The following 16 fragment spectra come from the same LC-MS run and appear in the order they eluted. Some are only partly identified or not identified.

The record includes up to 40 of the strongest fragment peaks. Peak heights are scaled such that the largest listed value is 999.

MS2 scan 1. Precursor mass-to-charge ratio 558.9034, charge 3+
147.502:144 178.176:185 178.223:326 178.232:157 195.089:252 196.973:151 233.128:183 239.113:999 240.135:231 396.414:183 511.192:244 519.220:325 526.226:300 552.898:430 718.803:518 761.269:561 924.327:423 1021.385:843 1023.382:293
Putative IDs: {"THTGEKPYHC(cam)LDC(cam)G": 0.90}
Elemental formula: C69H103N21O24S2
Bonds covered: 5 of 13
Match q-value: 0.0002
Precursor neutral mass: 1673.688 Da
Interpreted peaks:
| m/z | ion |
|---|---|
| 239.113 | b2 |
| 511.192 | y8++ |
| 526.226 | b5 |
| 552.898 | precursor-H2O+++ |
| 718.803 | y12++ |
| 761.269 | y6 |
| 924.327 | y7 |
| 1021.385 | y8 |

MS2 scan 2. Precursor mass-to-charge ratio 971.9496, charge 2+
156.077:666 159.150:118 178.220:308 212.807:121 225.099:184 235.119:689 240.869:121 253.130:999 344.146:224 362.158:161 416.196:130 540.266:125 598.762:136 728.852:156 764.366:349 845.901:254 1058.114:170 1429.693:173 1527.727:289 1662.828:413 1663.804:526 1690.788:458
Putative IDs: {"SHHGEHERPEFIAYPH": 0.90}
Elemental formula: C87H119N27O25
Bonds covered: 7 of 15
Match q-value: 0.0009
Precursor neutral mass: 1941.885 Da
Interpreted peaks:
| m/z | ion |
|---|---|
| 156.077 | y1 |
| 225.099 | b2 |
| 235.119 | y2-H2O |
| 253.130 | y2 |
| 344.146 | b3-H2O |
| 362.158 | b3 |
| 416.196 | y3 |
| 598.762 | b10++ |
| 728.852 | b12++ |
| 764.366 | b13++ |
| 845.901 | b14++ |
| 1527.727 | b13 |
| 1690.788 | b14 |

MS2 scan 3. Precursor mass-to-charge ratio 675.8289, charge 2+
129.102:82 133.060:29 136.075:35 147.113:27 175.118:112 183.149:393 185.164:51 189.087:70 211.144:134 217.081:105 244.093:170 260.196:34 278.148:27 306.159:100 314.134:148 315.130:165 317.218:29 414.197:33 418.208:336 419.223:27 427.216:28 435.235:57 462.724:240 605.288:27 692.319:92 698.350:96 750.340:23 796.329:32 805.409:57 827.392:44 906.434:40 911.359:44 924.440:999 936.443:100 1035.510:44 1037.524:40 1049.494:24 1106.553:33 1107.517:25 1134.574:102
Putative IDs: {"SEPIPESND(-h2o)GPVK": 0.65, "SEPIPES(-h2o)NDGPVK": 0.20}
The peaks do not settle the modification site.
Precursor neutral mass: 1349.643 Da
Interpreted peaks (best match):
| m/z | ion |
|---|---|
| 129.102 | y1-H2O |
| 147.113 | y1 |
| 183.149 | internal PI-CO |
| 189.087 | a2 |
| 211.144 | internal PI |
| 217.081 | b2 |
| 306.159 | y6++ |
| 314.134 | b3 |
| 414.197 | y8++ |
| 427.216 | b4 |
| 462.724 | y9++ |
| 698.350 | y7 |
| 827.392 | y8 |
| 906.434 | y9-H2O |
| 924.440 | y9 |
| 1037.524 | y10 |
| 1134.574 | y11 |

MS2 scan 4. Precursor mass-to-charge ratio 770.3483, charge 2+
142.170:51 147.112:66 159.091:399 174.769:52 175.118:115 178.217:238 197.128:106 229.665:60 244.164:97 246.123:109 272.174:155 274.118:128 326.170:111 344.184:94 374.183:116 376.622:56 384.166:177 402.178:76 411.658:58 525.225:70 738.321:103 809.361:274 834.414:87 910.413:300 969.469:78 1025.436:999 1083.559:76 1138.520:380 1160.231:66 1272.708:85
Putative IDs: {"GASWIDTAD(-h2o)GSANHR": 0.25, "GASWIDTADGS(-h2o)ANHR": 0.10}
The peaks do not settle the modification site.
Precursor neutral mass: 1538.682 Da
Interpreted peaks (best match):
| m/z | ion |
|---|---|
| 159.091 | imm(W) |
| 175.118 | y1 |
| 246.123 | internal SW-CO |
| 274.118 | internal SW |
| 374.183 | a4 |
| 384.166 | b4-H2O |
| 402.178 | b4 |
| 738.321 | y7 |
| 809.361 | y8 |
| 910.413 | y9 |
| 1025.436 | y10 |
| 1138.520 | y11 |

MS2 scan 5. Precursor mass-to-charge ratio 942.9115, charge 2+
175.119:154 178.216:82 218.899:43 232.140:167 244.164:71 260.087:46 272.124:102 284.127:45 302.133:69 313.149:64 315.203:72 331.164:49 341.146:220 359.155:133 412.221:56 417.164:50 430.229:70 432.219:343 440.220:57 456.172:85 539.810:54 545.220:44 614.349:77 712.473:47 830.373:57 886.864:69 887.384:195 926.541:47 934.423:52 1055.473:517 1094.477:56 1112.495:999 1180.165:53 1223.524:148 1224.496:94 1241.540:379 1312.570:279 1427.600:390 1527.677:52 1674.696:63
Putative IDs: {"VGDSVDAEGPAGD(-h2o)SVDAEGR": 0.40, "VGDSVDAEGPAGDSVD(-h2o)AEGR": 0.35, "VGDSVDAEGPAGDS(-h2o)VDAEGR": 0.15}
The peaks do not settle the modification site.
Precursor neutral mass: 1883.808 Da
Interpreted peaks (best match):
| m/z | ion |
|---|---|
| 175.119 | y1 |
| 232.140 | y2 |
| 260.087 | internal GDS |
| 272.124 | b3 |
| 302.133 | internal DSV |
| 331.164 | a4 |
| 341.146 | b4-H2O |
| 359.155 | b4 |
| 432.219 | y4 |
| 887.384 | y9 |
| 1094.477 | y12-H2O |
| 1112.495 | y12 |
| 1223.524 | y13-H2O |
| 1241.540 | y13 |
| 1312.570 | y14 |
| 1427.600 | y15 |

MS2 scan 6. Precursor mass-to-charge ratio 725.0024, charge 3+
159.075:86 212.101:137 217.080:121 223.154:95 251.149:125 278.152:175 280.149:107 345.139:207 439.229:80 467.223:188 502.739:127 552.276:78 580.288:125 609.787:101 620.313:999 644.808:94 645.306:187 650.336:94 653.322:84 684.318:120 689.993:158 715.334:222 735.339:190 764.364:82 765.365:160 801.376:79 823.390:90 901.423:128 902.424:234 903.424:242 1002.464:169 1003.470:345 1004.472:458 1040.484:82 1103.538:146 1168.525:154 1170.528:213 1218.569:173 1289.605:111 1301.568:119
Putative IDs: {"SELHIENLNM(cam)EADPGQYR": 0.35, "SELHIENLNME(cam)ADPGQYR": 0.05}
The peaks do not settle the modification site.
Precursor neutral mass: 2171.985 Da
Interpreted peaks (best match):
| m/z | ion |
|---|---|
| 217.080 | b2 |
| 439.229 | a4 |
| 467.223 | b4 |
| 620.313 | y5 |
| 684.318 | b11++ |
| 735.339 | y6 |
| 823.390 | b7 |

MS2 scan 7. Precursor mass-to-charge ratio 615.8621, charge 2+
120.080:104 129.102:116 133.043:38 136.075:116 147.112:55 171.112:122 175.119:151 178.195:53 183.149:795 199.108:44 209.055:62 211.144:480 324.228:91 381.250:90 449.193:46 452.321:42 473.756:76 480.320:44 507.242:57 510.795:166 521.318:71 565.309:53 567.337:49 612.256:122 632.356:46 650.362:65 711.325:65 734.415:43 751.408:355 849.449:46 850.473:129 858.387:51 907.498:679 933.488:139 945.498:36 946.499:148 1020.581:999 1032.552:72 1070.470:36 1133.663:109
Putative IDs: {"PILGVTEAFKR": 0.99}
Elemental formula: C57H95N15O15
Bonds covered: 8 of 10
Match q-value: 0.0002
Precursor neutral mass: 1229.710 Da
Interpreted peaks:
| m/z | ion |
|---|---|
| 120.080 | imm(F) |
| 171.112 | internal LG |
| 175.119 | y1 |
| 183.149 | a2 |
| 211.144 | b2 |
| 324.228 | b3 |
| 381.250 | b4 |
| 452.321 | a5 |
| 480.320 | b5 |
| 510.795 | y9++ |
| 521.318 | y4 |
| 567.337 | y10++ |
| 632.356 | y5-H2O |
| 650.362 | y5 |
| 751.408 | y6 |
| 850.473 | y7 |
| 907.498 | y8 |
| 1020.581 | y9 |
| 1133.663 | y10 |

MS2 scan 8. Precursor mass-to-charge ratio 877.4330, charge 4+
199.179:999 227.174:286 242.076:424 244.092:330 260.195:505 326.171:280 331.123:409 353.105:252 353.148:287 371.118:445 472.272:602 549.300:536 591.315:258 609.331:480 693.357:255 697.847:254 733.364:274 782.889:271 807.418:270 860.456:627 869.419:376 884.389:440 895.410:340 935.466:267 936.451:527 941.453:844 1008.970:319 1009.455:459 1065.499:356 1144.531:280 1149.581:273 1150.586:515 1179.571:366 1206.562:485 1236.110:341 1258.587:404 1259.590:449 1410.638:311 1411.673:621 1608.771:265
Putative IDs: {"LLQDSGAPD(-h2o)GTLNIIHGQHEAVNFIC(cam)DHPDIK": 0.20, "LLQDSGAPDGT(-h2o)LNIIHGQHEAVNFIC(cam)DHPDIK": 0.10, "LLQD(-h2o)SGAPDGTLNIIHGQHEAVNFIC(cam)DHPDIK": 0.05}
The peaks do not settle the modification site.
Precursor neutral mass: 3505.703 Da
Interpreted peaks (best match):
| m/z | ion |
|---|---|
| 199.179 | a2 |
| 227.174 | b2 |
| 244.092 | internal QD |
| 260.195 | y2 |
| 326.171 | internal PDI |
| 331.123 | internal QDS |
| 472.272 | y4 |
| 591.315 | y5-H2O |
| 609.331 | y5 |
| 884.389 | y7 |
| 936.451 | b10 |
| 941.453 | y25+++ |
| 1008.970 | y17++ |
| 1065.499 | y18++ |
| 1144.531 | y9 |
| 1150.586 | b12 |
| 1258.587 | y10 |
| 1259.590 | y10 M+1 |
| 1411.673 | y25++ |

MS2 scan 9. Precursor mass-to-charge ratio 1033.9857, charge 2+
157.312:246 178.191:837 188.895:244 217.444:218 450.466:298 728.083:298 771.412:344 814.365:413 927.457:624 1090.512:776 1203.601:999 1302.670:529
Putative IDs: {"AEGSEYQVLYIAD(-h2o)DNEIR": 0.15, "AEGSEYQVLYIADD(-h2o)NEIR": 0.15}
The peaks do not settle the modification site.
Precursor neutral mass: 2065.957 Da
Interpreted peaks (best match):
| m/z | ion |
|---|---|
| 814.365 | y7 |
| 927.457 | y8 |
| 1090.512 | y9 |
| 1203.601 | y10 |
| 1302.670 | y11 |

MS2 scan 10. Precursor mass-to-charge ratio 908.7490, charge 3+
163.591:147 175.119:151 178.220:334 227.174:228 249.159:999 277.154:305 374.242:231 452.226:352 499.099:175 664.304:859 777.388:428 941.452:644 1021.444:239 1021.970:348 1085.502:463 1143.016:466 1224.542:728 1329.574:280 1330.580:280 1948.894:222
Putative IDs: {"YIYDQC(cam)PAVAGYGPIEQLPDYNR, carrying a sodium ion in place of a proton (+21.982 Da) at an undetermined site": 0.40}
Precursor neutral mass: 2723.225 Da
Interpreted peaks:
| m/z | ion |
|---|---|
| 175.119 | y1 |
| 249.159 | a2 |
| 277.154 | b2 |
| 452.226 | y3 |
| 664.304 | y5 |
| 777.388 | y6 |
| 941.452 | y17++ |
| 1085.502 | y19++ |
| 1143.016 | y20++ |
| 1224.542 | y21++ |

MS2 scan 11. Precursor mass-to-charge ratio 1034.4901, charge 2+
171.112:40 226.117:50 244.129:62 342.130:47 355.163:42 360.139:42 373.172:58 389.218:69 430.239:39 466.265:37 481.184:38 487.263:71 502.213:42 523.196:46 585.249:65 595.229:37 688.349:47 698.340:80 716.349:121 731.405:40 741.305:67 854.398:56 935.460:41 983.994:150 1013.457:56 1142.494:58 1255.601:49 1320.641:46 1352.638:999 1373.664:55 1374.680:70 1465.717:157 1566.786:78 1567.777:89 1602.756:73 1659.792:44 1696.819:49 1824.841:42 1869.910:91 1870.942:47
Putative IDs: {"DKEETLPLED(-h2o)GWWGPGTR": 0.85}
Elemental formula: C93H134N24O30
Bonds covered: 10 of 17
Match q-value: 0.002
Precursor neutral mass: 2066.966 Da
Interpreted peaks:
| m/z | ion |
|---|---|
| 226.117 | b2-H2O |
| 244.129 | b2 |
| 342.130 | internal EET-H2O |
| 355.163 | b3-H2O |
| 360.139 | internal EET |
| 373.172 | b3 |
| 430.239 | y4 |
| 487.263 | y5 |
| 502.213 | b4 |
| 585.249 | b5-H2O |
| 688.349 | a6 |
| 698.340 | b6-H2O |
| 716.349 | b6 |
| 1013.457 | y9 |
| 1142.494 | y10 |
| 1255.601 | y11 |
| 1352.638 | y12 |
| 1465.717 | y13 |
| 1566.786 | y14 |
| 1567.777 | y14 M+1 |
| 1824.841 | y16 |

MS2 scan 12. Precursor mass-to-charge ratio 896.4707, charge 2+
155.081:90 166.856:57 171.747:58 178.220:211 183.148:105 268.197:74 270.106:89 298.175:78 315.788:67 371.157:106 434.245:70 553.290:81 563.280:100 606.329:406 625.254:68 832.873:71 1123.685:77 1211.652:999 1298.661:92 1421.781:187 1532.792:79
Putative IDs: {"GPDTPIPPASHFSLSLR": 0.90}
Elemental formula: C81H126N22O24
Bonds covered: 4 of 16
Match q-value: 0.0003
Precursor neutral mass: 1790.927 Da
Interpreted peaks:
| m/z | ion |
|---|---|
| 155.081 | b2 |
| 270.106 | b3 |
| 371.157 | b4 |
| 563.280 | b6-H2O |
| 606.329 | y11++ |
| 1211.652 | y11 |
| 1421.781 | y13 |

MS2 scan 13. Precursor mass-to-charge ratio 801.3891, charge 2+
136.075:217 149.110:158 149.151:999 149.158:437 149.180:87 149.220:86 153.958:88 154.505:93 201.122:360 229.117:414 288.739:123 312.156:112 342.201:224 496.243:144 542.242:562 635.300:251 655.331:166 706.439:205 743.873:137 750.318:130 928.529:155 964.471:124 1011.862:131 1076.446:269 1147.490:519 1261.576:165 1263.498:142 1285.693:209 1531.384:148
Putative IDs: {"DLLIAYYDVD(-h2o)YEK": 0.70, "DLLIAYYDVDYE(-h2o)K": 0.10}
The peaks do not settle the modification site.
Precursor neutral mass: 1600.764 Da
Interpreted peaks (best match):
| m/z | ion |
|---|---|
| 136.075 | imm(Y) |
| 201.122 | a2 |
| 229.117 | b2 |
| 342.201 | b3 |
| 635.300 | y5 |
| 743.873 | y12++ |
| 1076.446 | y8 |
| 1147.490 | y9 |

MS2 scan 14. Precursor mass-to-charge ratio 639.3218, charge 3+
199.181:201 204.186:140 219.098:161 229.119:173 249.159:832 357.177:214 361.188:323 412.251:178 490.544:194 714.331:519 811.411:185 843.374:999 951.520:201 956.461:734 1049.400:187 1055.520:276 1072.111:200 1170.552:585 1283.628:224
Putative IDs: {"YLQEVIDVLETD(-h2o)GHFR": 0.25, "YLQEVIDVLET(-h2o)DGHFR": 0.10}
The peaks do not settle the modification site.
Precursor neutral mass: 1914.944 Da
Interpreted peaks (best match):
| m/z | ion |
|---|---|
| 229.119 | internal EV |
| 249.159 | a2 |
| 357.177 | internal QEV |
| 714.331 | y6 |
| 811.411 | y14-H2O++ |
| 843.374 | y7 |
| 956.461 | y8 |
| 1055.520 | y9 |
| 1170.552 | y10 |
| 1283.628 | y11 |

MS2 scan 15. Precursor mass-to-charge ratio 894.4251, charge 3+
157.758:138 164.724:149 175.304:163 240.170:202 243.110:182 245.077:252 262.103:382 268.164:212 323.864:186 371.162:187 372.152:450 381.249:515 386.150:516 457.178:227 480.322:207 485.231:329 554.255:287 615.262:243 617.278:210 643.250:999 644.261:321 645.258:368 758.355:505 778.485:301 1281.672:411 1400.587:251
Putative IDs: {"DAQGLC(cam)IPC(cam)QAGEPGLLVGQINQQD": 0.90}
Elemental formula: C111H181N33O40S2
Bonds covered: 7 of 24
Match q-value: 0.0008
Precursor neutral mass: 2680.253 Da
Interpreted peaks:
| m/z | ion |
|---|---|
| 245.077 | y2-NH3 |
| 262.103 | y2 |
| 268.164 | internal PGL |
| 372.152 | b4 |
| 381.249 | internal PGLL |
| 386.150 | internal PC(cam)Q |
| 485.231 | b5 |
| 617.278 | y5 |
| 643.250 | internal PC(cam)QAGE |
| 645.258 | b6 |
| 758.355 | b7 |
| 1281.672 | y12 |
| 1400.587 | b13 |

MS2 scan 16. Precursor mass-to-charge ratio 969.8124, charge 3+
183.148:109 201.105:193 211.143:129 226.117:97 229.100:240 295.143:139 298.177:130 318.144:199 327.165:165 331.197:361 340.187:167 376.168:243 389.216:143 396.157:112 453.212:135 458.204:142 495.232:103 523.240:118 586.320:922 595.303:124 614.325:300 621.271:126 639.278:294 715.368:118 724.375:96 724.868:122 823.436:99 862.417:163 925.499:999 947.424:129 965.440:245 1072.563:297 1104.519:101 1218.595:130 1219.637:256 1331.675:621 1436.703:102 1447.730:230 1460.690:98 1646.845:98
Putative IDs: {"PGYYSAPQTPLSPTPMFFPLEPSAPSK": 0.90}
Elemental formula: C137H199N29O39S
Bonds covered: 10 of 26
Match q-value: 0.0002
Precursor neutral mass: 2906.415 Da
Interpreted peaks:
| m/z | ion |
|---|---|
| 183.148 | internal PL-CO |
| 201.105 | internal PM-CO |
| 211.143 | internal PL |
| 226.117 | internal PQ |
| 229.100 | internal PM |
| 295.143 | internal FF |
| 298.177 | internal PLS |
| 318.144 | b3 |
| 327.165 | internal PQT |
| 331.197 | y3 |
| 340.187 | internal PLE |
| 376.168 | internal PMF |
| 523.240 | internal PMFF |
| 586.320 | y6 |
| 621.271 | b6-H2O |
| 639.278 | b6 |
| 715.368 | y7 |
| 724.375 | y13++ |
| 925.499 | y9 |
| 947.424 | b9-H2O |
| 965.440 | b9 |
| 1072.563 | y10 |
| 1219.637 | y11 |
| 1447.730 | y13 |
| 1460.690 | b14 |

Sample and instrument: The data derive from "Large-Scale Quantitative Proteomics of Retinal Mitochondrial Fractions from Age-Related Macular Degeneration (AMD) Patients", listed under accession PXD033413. The sample was sourced from Homo sapiens. Recorded for this sample: material: retinal pigment epithelium, organelle-enriched fraction; clinical group: early AMD (Minnesota Grading System stage 2). For digestion, trypsin was used. The peptides were measured on Orbitrap Fusion Lumos.